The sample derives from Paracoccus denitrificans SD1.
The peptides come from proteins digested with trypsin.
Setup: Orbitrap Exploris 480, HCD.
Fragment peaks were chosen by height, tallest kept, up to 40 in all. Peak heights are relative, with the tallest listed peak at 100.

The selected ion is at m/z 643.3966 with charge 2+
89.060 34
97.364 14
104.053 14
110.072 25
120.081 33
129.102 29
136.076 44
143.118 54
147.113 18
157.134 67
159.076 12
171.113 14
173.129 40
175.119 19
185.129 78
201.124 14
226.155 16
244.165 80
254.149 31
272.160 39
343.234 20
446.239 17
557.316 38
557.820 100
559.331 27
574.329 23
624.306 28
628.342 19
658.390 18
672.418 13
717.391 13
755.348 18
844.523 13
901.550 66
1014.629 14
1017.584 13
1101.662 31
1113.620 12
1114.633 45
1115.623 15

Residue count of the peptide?
The peptide is 13 residues long.

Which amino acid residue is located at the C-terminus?
K, lysine.

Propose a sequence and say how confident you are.
LASLGGFLALVPK
Probability correct: 99%

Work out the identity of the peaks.
y2 at 244.165 | b2 at 185.129 | a2 at 157.134 | y9 at 901.550 | int. LG-CO at 143.118 | int. SL-CO at 173.129 | b3 at 272.160 | Imm-F at 120.081 | y11 at 1101.662 | b3-H2O at 254.149 | y1-H2O at 129.102 | y3 at 343.234 | b7-H2O at 628.342 | y1 at 147.113 | y2-H2O at 226.155 | int. SL at 201.124 | int. LG at 171.113 | y10 at 1014.629 | y8 at 844.523 | int. AS at 159.076

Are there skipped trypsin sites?
No.

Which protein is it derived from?
Phosphonate metabolism protein (Pden_4775, A1BBE2), residues 97 to 109.